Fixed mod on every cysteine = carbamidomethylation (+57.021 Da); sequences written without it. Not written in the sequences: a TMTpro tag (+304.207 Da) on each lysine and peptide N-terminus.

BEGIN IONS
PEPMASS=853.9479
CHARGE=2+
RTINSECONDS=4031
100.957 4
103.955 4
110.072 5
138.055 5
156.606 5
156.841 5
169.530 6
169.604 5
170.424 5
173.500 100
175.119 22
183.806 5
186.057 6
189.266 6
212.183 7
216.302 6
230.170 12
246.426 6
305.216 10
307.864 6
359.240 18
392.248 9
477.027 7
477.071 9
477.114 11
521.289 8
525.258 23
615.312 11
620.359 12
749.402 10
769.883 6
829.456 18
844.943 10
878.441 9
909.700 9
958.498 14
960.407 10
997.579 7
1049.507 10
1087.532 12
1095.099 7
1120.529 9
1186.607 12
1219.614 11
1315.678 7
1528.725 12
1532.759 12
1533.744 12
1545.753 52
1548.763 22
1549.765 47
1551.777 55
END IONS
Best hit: SEVEENGAVEIAR, 0.99
Modified residues: only the fixed ones | Formula: C65[13C]7H120N18[15N]2O27 | Error: +0.3 ppm | Share of listed intensity explained: 29% | Backbone bonds with an ion: 10 of 12 | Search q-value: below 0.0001 | Source protein: cAMP-dependent protein kinase type II-beta regulatory subunit (Prkar2b, P31324) | Residues: 329-341
Peak assignments:
- 175.119: y1+
- 359.240: y3+
- 829.456: y8+
- 958.498: y9+
- 1087.532: y10+
- 1186.607: y11+
- 392.248: b1+
- 521.289: b2+
- 620.359: b3+
- 749.402: b4+
- 878.441: b5+
- 1049.507: b7+
- 1120.529: b8+
- 1219.614: b9+
- 1532.759: b12+
- 844.943: precursor-H2O++
- 305.216: whole tag

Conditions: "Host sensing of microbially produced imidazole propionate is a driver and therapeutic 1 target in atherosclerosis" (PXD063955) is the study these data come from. In terms of species, the sample is from Mus musculus. Protease: trypsin. The peptide ions were fragmented by HCD; the mass spectrometer was Orbitrap Fusion.